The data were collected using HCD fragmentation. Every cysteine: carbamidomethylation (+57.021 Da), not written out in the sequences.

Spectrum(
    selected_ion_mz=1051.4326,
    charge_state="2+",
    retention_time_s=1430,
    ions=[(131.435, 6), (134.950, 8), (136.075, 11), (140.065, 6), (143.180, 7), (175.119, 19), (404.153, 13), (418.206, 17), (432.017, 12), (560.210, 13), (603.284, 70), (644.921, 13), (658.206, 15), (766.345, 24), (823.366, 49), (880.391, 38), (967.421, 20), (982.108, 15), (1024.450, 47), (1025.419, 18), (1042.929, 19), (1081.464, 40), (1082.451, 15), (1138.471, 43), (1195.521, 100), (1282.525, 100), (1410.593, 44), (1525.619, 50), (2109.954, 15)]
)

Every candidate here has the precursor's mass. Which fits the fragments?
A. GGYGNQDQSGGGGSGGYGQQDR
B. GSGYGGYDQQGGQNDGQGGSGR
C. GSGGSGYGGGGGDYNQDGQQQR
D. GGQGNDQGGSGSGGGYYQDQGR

Option A.

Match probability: 99%
Interpreted peaks:
m/z 1195.52: y13
m/z 1282.53: y14
m/z 603.28: y5
m/z 1525.62: y16
m/z 823.37: y7
m/z 1024.45: y10
m/z 1410.59: y15
m/z 1138.47: y12
m/z 1081.46: y11
m/z 880.39: y8
m/z 766.35: y6
m/z 967.42: y9
m/z 175.12: y1
m/z 1042.93: precursor-NH3++
m/z 418.21: y3
m/z 560.21: b6-NH3
m/z 136.08: Y immonium